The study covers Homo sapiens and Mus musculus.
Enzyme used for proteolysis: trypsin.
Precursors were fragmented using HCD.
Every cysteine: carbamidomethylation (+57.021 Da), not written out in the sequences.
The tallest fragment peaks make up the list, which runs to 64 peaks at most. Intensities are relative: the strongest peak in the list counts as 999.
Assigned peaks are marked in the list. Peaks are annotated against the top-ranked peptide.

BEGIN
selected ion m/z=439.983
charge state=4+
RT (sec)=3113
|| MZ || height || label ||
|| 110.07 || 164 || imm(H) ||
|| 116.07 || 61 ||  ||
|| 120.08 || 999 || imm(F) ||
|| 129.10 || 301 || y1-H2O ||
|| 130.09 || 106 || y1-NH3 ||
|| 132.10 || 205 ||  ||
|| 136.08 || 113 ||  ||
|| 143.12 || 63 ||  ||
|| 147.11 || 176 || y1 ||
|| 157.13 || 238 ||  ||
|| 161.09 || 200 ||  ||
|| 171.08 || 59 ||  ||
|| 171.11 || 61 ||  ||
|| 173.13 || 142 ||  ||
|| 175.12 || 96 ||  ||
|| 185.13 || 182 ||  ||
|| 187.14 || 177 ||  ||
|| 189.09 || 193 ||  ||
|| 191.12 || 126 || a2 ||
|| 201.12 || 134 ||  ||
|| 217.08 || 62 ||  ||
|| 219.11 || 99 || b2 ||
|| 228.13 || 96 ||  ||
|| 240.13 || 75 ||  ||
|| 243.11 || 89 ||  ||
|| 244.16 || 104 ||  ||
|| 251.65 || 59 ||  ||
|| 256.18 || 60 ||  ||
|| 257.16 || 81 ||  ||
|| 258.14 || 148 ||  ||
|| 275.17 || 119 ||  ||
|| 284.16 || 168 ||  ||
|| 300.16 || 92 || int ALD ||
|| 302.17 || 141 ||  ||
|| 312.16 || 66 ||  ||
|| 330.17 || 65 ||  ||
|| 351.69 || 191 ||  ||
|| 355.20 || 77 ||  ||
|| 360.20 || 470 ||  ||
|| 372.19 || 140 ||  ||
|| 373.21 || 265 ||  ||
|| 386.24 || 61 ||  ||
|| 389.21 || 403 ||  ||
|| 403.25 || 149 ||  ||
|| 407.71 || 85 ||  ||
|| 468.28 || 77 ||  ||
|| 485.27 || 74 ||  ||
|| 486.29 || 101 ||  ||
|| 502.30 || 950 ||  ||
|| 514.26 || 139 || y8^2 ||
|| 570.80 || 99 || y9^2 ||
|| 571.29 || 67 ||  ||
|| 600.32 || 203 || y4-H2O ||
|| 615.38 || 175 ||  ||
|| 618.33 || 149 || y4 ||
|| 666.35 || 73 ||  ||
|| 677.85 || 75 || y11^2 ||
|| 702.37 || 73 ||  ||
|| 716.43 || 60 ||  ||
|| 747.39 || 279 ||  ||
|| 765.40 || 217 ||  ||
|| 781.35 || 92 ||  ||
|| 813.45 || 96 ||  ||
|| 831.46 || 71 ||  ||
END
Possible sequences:
1. AFALDVINSAHERWK: probable
Theoretical neutral mass: 1755.9057 Da
Share of listed intensity explained: 27%
Bonds covered: 6 of 14
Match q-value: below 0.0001
Organism: Mus musculus
Neutral mass: 1755.903 Da
Residues the ladder does not order: A1-F2, A3-L4, D5-V6, N8-H11, E12-W14